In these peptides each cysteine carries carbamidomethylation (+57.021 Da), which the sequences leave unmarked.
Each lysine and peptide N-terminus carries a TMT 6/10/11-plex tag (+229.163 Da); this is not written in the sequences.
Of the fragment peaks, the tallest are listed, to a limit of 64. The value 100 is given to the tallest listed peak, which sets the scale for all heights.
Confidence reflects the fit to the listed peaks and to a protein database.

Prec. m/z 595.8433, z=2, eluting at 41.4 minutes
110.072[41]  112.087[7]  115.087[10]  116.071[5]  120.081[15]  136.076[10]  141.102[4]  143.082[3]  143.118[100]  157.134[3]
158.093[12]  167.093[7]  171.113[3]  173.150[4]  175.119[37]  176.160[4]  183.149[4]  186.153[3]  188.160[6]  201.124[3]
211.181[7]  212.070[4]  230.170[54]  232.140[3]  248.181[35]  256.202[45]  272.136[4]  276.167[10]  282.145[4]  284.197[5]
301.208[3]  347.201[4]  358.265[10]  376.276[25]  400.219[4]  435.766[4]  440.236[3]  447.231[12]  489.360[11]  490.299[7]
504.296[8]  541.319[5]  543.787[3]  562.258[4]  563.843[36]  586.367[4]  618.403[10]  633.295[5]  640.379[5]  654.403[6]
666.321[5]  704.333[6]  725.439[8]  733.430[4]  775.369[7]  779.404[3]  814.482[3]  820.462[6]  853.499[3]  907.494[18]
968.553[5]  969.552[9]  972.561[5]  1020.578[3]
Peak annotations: y1 at 175.119, y5 at 586.367, y7 at 814.482, y1-NH3 at 158.093, y2-NH3 at 272.136, b3-CH4SO at 541.319, b4-CH4SO at 654.403, b5-CH4SO at 725.439, prec-CH4SO++ at 563.843, Imm-R-NH3 at 112.087, whole tag at 230.170
Likeliest peptide: M(+15.99)VELALNR, 90%
Modifications: oxidation on M1; Chemical formula: C48[13C]4H92N13[15N]O15S; Matched intensity: 25%

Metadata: Source organism: Synechococcus elongatus PCC 7942 = FACHB-805. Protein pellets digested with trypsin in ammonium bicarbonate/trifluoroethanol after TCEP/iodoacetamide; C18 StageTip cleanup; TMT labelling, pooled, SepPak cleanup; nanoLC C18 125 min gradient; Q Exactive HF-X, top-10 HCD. Sample details: strain: PCC 7942. Digest: trypsin.